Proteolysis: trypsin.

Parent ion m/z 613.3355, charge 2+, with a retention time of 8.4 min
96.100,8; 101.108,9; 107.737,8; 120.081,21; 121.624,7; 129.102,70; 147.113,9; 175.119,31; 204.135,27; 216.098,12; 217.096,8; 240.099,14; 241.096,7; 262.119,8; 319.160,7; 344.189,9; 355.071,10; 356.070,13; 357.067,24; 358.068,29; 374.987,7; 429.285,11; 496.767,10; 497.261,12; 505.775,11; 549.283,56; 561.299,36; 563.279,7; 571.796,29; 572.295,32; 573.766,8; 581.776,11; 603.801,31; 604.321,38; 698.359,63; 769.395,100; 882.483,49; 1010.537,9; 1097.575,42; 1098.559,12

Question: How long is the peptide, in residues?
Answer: Peptide length = 11 residues.

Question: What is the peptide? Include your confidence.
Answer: KSQIAHGETVR, probability 0.99

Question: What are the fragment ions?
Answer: 175.119 y1, 561.299 y5, 698.359 y6, 769.395 y7, 882.483 y8, 1010.537 y9, 505.775 y9 2+, 1097.575 y10, 549.283 y10 2+, 344.189 b3, 496.767 y9-H2O 2+, 497.261 y9-NH3 2+, 101.108 a1, 604.321 parent-H2O 2+, 216.098 internal SQ

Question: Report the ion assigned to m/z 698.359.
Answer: The signal at m/z 698.359 is annotated y6: the last 6 residues (HGETVR), charge 1+.

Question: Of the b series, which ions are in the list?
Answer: b3.